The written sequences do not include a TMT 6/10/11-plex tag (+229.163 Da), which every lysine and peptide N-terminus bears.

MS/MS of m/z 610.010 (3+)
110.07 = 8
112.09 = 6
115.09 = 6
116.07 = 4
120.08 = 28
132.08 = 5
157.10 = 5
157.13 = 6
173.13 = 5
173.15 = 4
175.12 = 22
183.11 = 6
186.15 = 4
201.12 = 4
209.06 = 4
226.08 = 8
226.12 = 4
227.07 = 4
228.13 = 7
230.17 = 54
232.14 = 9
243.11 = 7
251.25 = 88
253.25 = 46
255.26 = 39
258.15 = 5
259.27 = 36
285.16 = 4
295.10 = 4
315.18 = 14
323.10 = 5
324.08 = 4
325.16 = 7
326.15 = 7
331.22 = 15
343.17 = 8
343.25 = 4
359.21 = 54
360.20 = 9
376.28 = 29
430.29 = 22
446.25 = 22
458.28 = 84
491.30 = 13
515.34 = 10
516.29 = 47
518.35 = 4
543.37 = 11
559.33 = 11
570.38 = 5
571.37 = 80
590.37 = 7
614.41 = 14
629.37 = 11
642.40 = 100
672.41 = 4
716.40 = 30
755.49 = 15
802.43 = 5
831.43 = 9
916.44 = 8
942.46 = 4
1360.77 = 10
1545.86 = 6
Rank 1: EVIAINQDSLGVQGR
Confidence in the match: 99%
Calculated monoisotopic mass: 1827.0053 Da
Explained intensity: 58%
Backbone bonds with an ion: 12 of 14
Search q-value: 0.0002
Residues whose order the peaks leave open: N6-Q7, G11-V12
Matched peaks:
175.12	y1+ +R
232.14	y2+ +G
360.20	y3+ +Q
516.29	y5+ +GV
629.37	y6+ +L
716.40	y7+ +S
831.43	y8+ +D
359.21	b1+ +E
458.28	b2+ +V
571.37	b3+ +I
642.40	b4+ +A
755.49	b5+ +I
343.17	y3-NH3+
942.46	y9-NH3+
331.22	a1+
430.29	a2+
543.37	a3+
614.41	a4+
157.10	GV internal
173.13	SL-CO internal
183.11	SL-H2O internal
201.12	SL internal
228.13	IN internal
243.11	NQ internal
258.15	SLG internal
285.16	GVQ internal
112.09	immonium R-NH3
230.17	tag ion

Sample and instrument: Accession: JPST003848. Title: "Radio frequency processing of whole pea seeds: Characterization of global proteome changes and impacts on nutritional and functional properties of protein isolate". The sample was sourced from Lathyrus oleraceus subsp. oleraceus. Protease used: trypsin. Spectra from Q Exactive.